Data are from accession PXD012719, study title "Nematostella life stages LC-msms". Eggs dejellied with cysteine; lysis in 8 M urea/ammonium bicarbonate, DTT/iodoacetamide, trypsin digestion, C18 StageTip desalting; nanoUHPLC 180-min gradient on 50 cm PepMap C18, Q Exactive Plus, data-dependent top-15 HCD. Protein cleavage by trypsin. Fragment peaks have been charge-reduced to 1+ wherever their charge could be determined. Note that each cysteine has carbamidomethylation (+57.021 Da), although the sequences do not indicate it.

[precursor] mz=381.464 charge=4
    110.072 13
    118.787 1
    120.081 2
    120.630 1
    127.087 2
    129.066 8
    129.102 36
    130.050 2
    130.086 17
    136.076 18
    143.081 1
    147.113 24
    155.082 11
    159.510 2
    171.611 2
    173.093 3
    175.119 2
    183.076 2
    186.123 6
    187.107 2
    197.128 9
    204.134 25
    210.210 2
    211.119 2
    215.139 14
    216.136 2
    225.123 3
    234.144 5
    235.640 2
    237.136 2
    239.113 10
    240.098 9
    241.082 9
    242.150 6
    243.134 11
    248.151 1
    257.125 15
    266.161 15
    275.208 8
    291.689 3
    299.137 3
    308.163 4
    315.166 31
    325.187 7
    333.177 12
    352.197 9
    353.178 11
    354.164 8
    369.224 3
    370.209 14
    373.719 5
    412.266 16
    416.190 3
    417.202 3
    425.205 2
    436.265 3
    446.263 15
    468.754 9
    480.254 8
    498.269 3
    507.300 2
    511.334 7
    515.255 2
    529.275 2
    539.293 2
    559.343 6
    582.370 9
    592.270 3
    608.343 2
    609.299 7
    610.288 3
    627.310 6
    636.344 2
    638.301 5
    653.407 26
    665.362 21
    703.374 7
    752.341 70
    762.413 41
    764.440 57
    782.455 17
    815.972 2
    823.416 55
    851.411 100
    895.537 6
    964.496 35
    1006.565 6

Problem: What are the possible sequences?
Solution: AGTDRHNVLLLEGK, very high

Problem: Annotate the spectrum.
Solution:
- 851.411: b(8)
- 752.341: b(7)
- 823.416: a(8)
- 129.102: y(1)-18
- 964.496: b(9)
- 315.166: y(3)-18
- 204.134: y(2)
- 147.113: y(1)
- 130.086: y(1)-17
- 446.263: y(4)
- 110.072: imm. H
- 333.177: y(3)
- 129.066: b(2)
- 186.123: y(2)-18
- 559.343: y(5)
- 638.301: b(6)
- 417.202: b(8)-18^2
- 187.107: y(2)-17
- 539.293: b(10)^2

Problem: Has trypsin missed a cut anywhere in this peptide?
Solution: The chain stayed uncut after R5, which makes 1.